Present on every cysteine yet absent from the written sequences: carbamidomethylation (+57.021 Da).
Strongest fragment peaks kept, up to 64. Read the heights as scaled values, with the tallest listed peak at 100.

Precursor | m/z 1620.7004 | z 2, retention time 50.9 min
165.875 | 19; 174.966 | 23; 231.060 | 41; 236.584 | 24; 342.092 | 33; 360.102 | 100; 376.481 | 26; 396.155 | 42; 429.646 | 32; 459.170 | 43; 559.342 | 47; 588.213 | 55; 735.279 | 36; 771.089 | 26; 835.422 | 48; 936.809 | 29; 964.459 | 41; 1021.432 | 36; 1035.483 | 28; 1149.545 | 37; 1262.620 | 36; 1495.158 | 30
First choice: DDEVEFLEEAEDLDEAELNAEM(ox)EGLIEK (prob. 90%)
PTMs: oxidation on M22
Formula: C136H210N30O59S
Calculated mass: 3239.4075 Da
Cleavages seen: 10 of 27
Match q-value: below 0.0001
Source protein: Uncharacterized protein (Fjoh_5024, A5F9U7)
Protein's organism: Flavobacterium johnsoniae
Explained peaks:
165.875 | 19 = unknown; 174.966 | 23 = unknown; 231.060 | 41 = b2; 236.584 | 24 = unknown; 342.092 | 33 = b3-H2O; 360.102 | 100 = b3; 376.481 | 26 = unknown; 396.155 | 42 = unknown; 429.646 | 32 = unknown; 459.170 | 43 = b4; 559.342 | 47 = y5; 588.213 | 55 = b5; 735.279 | 36 = b6; 771.089 | 26 = unknown; 835.422 | 48 = y7; 936.809 | 29 = unknown; 964.459 | 41 = y8; 1021.432 | 36 = unknown; 1035.483 | 28 = unknown; 1149.545 | 37 = y10; 1262.620 | 36 = y11; 1495.158 | 30 = unknown

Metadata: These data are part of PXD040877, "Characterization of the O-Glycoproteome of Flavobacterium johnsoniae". Species sampled: Flavobacterium johnsoniae UW101. The sample: strain: UW101; material: soluble fraction; extract: SDS-PAGE gel bands, trypsin digest. Enzyme: trypsin. Mass spectrometer: Orbitrap Fusion Lumos.